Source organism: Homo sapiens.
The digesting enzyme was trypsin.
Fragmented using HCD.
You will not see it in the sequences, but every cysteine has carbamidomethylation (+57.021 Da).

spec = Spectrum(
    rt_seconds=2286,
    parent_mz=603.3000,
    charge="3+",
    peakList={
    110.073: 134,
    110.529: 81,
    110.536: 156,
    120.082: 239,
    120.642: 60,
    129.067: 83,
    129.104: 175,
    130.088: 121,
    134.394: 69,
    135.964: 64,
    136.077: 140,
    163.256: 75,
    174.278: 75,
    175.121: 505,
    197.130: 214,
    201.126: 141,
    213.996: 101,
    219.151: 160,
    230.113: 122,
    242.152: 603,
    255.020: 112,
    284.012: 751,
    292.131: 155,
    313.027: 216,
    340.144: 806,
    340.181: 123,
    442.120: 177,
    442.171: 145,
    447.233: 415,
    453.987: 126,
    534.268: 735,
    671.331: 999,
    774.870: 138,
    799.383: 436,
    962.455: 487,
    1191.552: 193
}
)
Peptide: GAIQ(deam)FVTQYQHSSGQR - probable; or GAIQFVTQ(deam)YQHSSGQR - unlikely
Same sequence; the site is what is uncertain.
Elemental formula: C78H118N24O26 | Mass error: +7.3 ppm | Explained intensity: 59% | Bonds covered: 9 of 15 | Source protein: Protein transport protein Sec23A (SEC23A, Q15436) | Taxon: Homo sapiens
Labelled peaks, assuming the first:
- imm H, 110.073
- imm F, 120.082
- b(2), 129.067
- imm Y, 136.077
- y(1), 175.121
- int(VT), 201.126
- int(TQ), 230.113
- b(3), 242.152
- int(QY), 292.131
- y(4), 447.233
- y(5), 534.268
- y(6), 671.331
- y(13)-18^2, 774.870
- y(7), 799.383
- y(8), 962.455
- y(10), 1191.552